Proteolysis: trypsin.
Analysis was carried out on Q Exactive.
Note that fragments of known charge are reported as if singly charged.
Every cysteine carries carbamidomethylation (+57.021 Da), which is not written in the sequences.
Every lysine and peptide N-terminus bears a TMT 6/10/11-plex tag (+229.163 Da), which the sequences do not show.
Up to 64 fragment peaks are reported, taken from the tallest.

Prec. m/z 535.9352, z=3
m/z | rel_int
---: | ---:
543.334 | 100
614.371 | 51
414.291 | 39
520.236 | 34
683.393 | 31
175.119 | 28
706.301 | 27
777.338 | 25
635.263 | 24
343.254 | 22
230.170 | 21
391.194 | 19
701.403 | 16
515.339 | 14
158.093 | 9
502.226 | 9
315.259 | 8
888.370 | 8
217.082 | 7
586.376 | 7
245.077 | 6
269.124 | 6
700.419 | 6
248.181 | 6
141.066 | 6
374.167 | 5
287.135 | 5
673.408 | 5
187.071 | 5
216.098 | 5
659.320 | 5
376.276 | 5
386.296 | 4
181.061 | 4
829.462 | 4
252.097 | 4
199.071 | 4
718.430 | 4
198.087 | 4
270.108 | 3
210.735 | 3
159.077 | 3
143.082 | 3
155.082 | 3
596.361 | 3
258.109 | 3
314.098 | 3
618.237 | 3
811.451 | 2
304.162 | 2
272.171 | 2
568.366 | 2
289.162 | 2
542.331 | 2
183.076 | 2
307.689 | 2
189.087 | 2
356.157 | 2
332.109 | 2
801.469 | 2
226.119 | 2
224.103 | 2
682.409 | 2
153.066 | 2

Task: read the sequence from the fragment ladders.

Neutral mass 1604.784 Da (precursor m/z 535.9352, 3+).

y-ion ladder, read starting at the C-terminus, from H2O plus a proton (19.018):
y1 175.119: +156.101 = R
y2 304.162: +129.043 = E
y3 391.194: +87.032 = S
y4 520.236: +129.042 = E
y5 635.263: +115.027 = D
y6 706.301: +71.038 = A
y7 777.338: +71.037 = A
From the last y ion to the whole peptide (MH+): 828.45 = an unresolved gap

From the N-terminus, the b series, with one proton (1.007) as its origin:
b1 343.254: +342.247 = L/I with the terminal +229.16
b2 414.291: +71.037 = A
b3 543.334: +129.043 = E
b4 614.371: +71.037 = A
b5 701.403: +87.032 = S
b6 829.462: +128.059 = Q

With a calculated mass of 1604.784 Da, LAEASQAADESER is the matched peptide. The mass differences alone cannot distinguish L from I.

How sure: 0.99
Fragment annotation: internal AS-H2O 141.066; internal AA 143.082; y1-NH3 158.093; internal AS 159.077; y1 175.119; internal AD 187.071; internal ES-CO 189.087; internal SQ-H2O 198.087; internal ES-H2O 199.071; internal SQ 216.098; internal ES 217.082; tag ion 230.170; internal DE 245.077; internal AAD 258.109; y2-NH3 287.135; y2 304.162; internal DES-H2O 314.098; a1 315.259; internal DES 332.109; b1 343.254; y3-NH3 374.167; a2 386.296; y3 391.194; b2 414.291; y4-H2O 502.226; a3 515.339; y4 520.236; b3 543.334; a4 586.376; b4-H2O 596.361; b4 614.371; y5-NH3 618.237; y5 635.263; a5 673.408; b5-H2O 683.393; b5 701.403; y6 706.301; y7 777.338; a6 801.469; b6-H2O 811.451; b6 829.462; y8-NH3 888.370